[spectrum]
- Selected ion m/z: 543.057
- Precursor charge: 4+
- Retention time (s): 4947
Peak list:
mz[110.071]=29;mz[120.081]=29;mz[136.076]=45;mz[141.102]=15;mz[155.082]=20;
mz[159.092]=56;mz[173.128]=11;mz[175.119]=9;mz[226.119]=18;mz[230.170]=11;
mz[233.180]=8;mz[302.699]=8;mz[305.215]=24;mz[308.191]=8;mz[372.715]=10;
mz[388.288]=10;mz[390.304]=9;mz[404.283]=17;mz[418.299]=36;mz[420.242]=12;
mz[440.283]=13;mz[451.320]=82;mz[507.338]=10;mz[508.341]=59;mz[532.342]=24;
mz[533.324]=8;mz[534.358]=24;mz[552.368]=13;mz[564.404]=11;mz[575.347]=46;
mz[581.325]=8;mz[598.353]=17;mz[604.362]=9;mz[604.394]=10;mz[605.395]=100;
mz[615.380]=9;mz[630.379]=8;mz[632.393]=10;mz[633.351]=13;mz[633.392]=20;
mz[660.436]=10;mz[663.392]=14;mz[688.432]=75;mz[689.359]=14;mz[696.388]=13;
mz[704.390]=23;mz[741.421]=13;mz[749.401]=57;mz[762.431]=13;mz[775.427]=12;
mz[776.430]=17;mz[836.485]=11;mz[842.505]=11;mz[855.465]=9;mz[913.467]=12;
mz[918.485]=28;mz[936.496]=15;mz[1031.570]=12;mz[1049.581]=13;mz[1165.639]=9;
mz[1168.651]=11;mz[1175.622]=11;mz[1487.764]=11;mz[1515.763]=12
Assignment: [+304.2071]-INTESSLWSLEPGK[+304.2071]
Reliability: 99%
PTMs: a TMTpro tag on the N-terminus and a TMTpro tag on K14
Chemical formula: C85[13C]14H159N19[15N]4O30
Calculated monoisotopic mass: 2168.1974 Da
Explained intensity: 40%
Bond coverage: 9 of 13
From protein: NudC domain containing 3 (Nudcd3, A0A8I6A4I4)
Taxon: Rattus norvegicus
Order taken from the database: W8-E11
Fragment assignments:
y3: 605.40
y1: 451.32
y2: 508.34
imm W: 159.09
b1: 418.30
b6-H2O: 918.49
b2: 532.34
whole tag: 305.22
y10(2+): 704.39
b3: 633.39
b6: 936.50
b4: 762.43
b7: 1049.58
b7-H2O: 1031.57
b3-H2O: 615.38
a1: 390.30

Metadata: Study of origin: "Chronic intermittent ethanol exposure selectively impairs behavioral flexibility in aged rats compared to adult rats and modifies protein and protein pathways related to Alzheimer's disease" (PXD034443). The sample analysed here came from Rattus norvegicus. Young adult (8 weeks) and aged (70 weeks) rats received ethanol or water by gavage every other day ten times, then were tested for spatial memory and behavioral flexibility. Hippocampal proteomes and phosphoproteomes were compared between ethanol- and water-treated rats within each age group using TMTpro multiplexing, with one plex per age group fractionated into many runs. Digestion of the proteins employed trypsin. Instrument of acquisition: Q Exactive HF.